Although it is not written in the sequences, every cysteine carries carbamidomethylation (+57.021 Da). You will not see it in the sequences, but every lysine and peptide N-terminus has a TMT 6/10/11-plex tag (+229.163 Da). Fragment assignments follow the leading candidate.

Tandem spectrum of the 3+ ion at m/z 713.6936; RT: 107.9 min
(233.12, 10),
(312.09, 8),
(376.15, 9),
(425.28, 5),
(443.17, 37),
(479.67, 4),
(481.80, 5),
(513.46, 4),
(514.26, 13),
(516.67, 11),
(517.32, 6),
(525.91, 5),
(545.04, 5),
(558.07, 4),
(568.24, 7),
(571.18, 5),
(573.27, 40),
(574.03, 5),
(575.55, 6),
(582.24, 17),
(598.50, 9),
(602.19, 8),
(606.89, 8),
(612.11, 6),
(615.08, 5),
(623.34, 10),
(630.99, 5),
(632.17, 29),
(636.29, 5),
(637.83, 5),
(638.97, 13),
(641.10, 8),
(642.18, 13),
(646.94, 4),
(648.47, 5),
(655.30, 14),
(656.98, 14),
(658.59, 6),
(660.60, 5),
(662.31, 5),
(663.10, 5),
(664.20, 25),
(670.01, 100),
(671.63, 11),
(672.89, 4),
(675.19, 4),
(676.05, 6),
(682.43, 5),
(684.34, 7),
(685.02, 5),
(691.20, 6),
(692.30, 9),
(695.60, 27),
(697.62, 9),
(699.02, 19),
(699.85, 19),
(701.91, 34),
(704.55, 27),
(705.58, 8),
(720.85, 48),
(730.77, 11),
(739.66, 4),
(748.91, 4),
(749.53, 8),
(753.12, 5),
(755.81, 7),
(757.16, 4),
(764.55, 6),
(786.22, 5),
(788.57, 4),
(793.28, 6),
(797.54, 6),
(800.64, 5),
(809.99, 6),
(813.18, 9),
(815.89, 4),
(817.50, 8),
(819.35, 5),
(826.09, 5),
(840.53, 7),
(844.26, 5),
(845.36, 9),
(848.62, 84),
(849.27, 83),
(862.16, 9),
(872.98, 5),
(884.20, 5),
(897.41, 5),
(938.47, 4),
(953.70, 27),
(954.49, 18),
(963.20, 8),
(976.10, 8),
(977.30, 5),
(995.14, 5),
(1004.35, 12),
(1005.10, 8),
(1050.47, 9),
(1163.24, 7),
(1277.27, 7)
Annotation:
848.62 → b12++
720.85 → b9++
443.17 → y4
953.70 → b14++
514.26 → y5
642.18 → y6
1004.35 → b15++
233.12 → y2
813.18 → b11++
862.16 → y8
1050.47 → b6
845.36 → y8-NH3
Proposed sequence: FMYEYSINYGQAPLTL
Reliability: 90%
PTMs: only the fixed ones | Molecular formula: C98[13C]4H148N19[15N]O28S | Error: -0.3 ppm | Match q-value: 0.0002 | Species: Bos taurus | Termini: one end was not made by the enzyme | Stretches of unproven order: F1-S6, I7-N8, P13-L14

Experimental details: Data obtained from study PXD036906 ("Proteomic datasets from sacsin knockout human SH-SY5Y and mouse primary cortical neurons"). The sample under study is from Mus musculus. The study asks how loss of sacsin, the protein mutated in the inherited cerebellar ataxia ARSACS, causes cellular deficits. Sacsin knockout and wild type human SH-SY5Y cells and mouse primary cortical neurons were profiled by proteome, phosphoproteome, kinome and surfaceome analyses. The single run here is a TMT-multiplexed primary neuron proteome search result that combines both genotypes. Lysates acetone precipitated, reduced, alkylated, trypsin digested, TMT labelled and mixed, high pH reversed-phase fractionated into 24 concatenated fractions; nanoLC C18 on Orbitrap Fusion Lumos in SPS-MS3 mode. Proteins were digested with trypsin. Precursors were fragmented using CID. The fragment scans are low resolution (about ±0.5 m/z).